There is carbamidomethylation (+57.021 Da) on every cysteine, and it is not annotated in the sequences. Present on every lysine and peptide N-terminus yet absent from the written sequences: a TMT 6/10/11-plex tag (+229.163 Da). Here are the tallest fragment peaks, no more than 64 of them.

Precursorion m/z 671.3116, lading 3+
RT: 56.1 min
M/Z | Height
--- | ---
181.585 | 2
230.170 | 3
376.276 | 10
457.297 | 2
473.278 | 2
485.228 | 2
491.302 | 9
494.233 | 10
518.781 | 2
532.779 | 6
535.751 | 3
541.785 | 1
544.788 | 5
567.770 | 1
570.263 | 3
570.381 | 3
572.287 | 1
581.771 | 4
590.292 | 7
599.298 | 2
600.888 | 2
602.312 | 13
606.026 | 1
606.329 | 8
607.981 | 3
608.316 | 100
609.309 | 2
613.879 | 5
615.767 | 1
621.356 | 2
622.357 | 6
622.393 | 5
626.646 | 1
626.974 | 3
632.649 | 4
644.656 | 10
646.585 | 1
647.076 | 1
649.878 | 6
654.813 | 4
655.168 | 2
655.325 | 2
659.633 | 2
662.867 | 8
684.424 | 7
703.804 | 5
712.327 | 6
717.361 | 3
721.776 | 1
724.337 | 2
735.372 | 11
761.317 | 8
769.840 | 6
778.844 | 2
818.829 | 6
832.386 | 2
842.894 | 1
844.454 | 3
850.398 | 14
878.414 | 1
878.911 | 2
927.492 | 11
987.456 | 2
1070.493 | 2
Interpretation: LGGLNCT(ph)HDEDDK (almost certain)
Molecular formula: C74[13C]8H133N20[15N]2O32PS; Calculated monoisotopic mass: 2010.9124 Da; Error: +0.3 ppm; Backbone bonds with an ion: 10 of 12; Protein match: Protein phosphatase PPM6, putative (PF3D7_1309200, Q8IEM2); Organism: Plasmodium falciparum; Order not fixed by the main ion series: L1-G3
Ions assigned:
230.170 whole tag
376.276 y1
457.297 b3
485.228 y6-H2O²⁺
491.302 y2
494.233 y6²⁺
532.779 b8-H3PO4²⁺
535.751 y7-H3PO4²⁺
570.381 b4
581.771 b8²⁺
590.292 b9-H3PO4²⁺
606.329 y3
615.767 y8-H3PO4²⁺
654.813 b10-H3PO4²⁺
684.424 b5
703.804 b10²⁺
712.327 b11-H3PO4²⁺
717.361 y4-H2O
721.776 y9²⁺
735.372 y4
761.317 b11²⁺
769.840 b12-H3PO4²⁺
818.829 b12²⁺
832.386 y5-H2O
844.454 b6
850.398 y5
927.492 b7-H3PO4
987.456 y6
1070.493 y7-H3PO4

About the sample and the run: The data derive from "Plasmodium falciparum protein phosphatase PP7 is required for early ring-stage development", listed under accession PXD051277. Origin (species): Plasmodium falciparum 3D7. Sample conditions: strain: 3D7 DiCre PP7-HA:loxP; material: schizonts (saponin-lysed parasite pellet); medium: RPMI 1640 with Albumax II in human erythrocytes; extract: SMOAC phosphopeptide enrichment, basic reversed-phase fractionation; tmt channels: vehicle (DMSO) vs rapamycin-induced PP7 disruption, 5 each; fraction: fraction 4. Protein digestion was performed with trypsin. The instrument was Orbitrap Eclipse, and the fragmentation method was CID.